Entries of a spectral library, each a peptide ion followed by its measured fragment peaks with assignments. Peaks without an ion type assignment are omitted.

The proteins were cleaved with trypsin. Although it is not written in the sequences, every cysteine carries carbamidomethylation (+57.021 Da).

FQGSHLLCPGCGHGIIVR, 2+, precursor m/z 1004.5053
175.119, int 0.20 <y1>
251.151, int 0.10 <internal HL>
276.135, int 0.05 <b2>
282.119, int 0.11 <internal GSH>
387.272, int 0.05 <y3>
395.204, int 0.08 <internal GSHL>
500.354, int 0.04 <y4>
529.253, int 0.11 <a5>
539.237, int 0.11 <b5-H2O>
557.246, int 0.18 <b5>
557.380, int 0.12 <y5>
642.336, int 0.24 <a6>
652.317, int 0.05 <b6-H2O>
670.331, int 0.45 <b6>
694.432, int 0.04 <y6>
751.455, int 0.04 <y7>
755.418, int 0.05 <a7>
783.415, int 0.26 <b7>
943.438, int 0.18 <b8>
968.510, int 0.04 <y9>
1065.563, int 1.00 <y10>
1225.597, int 0.67 <y11>
1338.680, int 0.45 <y12>
1451.771, int 0.26 <y13>
Probability correct: 99%

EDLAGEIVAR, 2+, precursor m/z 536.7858
84.045, int 0.06 <E-H2O immonium>
86.096, int 1.00 <L/I immonium>
102.055, int 0.10 <a1>
129.066, int 0.04 <internal AG>
157.134, int 0.05 <internal LA-CO>
175.119, int 0.12 <y1>
185.128, int 0.04 <internal LA>
217.081, int 0.08 <a2>
227.066, int 0.17 <b2-H2O>
245.077, int 0.34 <b2>
246.156, int 0.07 <y2>
258.108, int 0.05 <internal AGE>
300.155, int 0.05 <internal DLA>
340.150, int 0.18 <b3-H2O>
345.224, int 0.12 <y3>
358.161, int 0.06 <b3>
411.187, int 0.06 <b4-H2O>
458.309, int 0.24 <y4>
587.353, int 0.09 <y5>
644.372, int 0.68 <y6>
715.409, int 0.43 <y7>
828.497, int 0.09 <y8>
Probability correct: 99%

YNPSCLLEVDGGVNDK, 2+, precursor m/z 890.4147
129.102, int 0.47 <y1-H2O>
133.043, int 0.10 <C(cam) immonium>
136.075, int 1.00 <Y immonium>
147.113, int 0.20 <y1>
157.097, int 0.20 <internal GV>
185.091, int 0.16 <internal PS>
230.076, int 0.20 <internal ND>
261.089, int 0.17 <b2-NH3>
262.141, int 0.12 <y2>
278.114, int 0.54 <b2>
327.110, int 0.14 <internal PSC-H2O>
345.121, int 0.23 <internal PSC>
376.182, int 0.47 <y3>
475.251, int 0.13 <y4>
571.288, int 0.17 <y6-H2O>
589.299, int 0.78 <y6>
704.324, int 0.44 <y7>
803.390, int 0.57 <y8>
914.420, int 0.18 <y9-H2O>
932.438, int 0.87 <y9>
1045.518, int 0.53 <y10>
1158.594, int 0.19 <y11>
1318.635, int 0.22 <y12>
1405.645, int 0.26 <y13>
1502.713, int 0.39 <y14>
Probability correct: 99%

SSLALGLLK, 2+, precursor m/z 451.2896
84.081, int 0.10 <K-NH3 immonium>
86.096, int 1.00 <L/I immonium>
129.102, int 0.11 <y1-H2O>
130.086, int 0.06 <y1-NH3>
147.076, int 0.21 <a2>
147.113, int 0.10 <y1>
157.060, int 0.03 <b2-H2O>
157.133, int 0.06 <internal LA-CO>
173.129, int 0.09 <internal SL-CO>
175.071, int 0.14 <b2>
185.129, int 0.06 <internal LA>
201.123, int 0.04 <internal SL>
242.150, int 0.07 <internal ALG>
242.186, int 0.02 <y2-H2O>
260.197, int 0.11 <y2>
270.144, int 0.12 <b3-H2O>
284.197, int 0.06 <internal LGL>
288.155, int 0.04 <b3>
355.233, int 0.09 <internal LALG>
430.302, int 0.12 <y4>
543.385, int 0.13 <y5>
614.423, int 0.22 <y6>
727.508, int 0.09 <y7>
Probability correct: 99%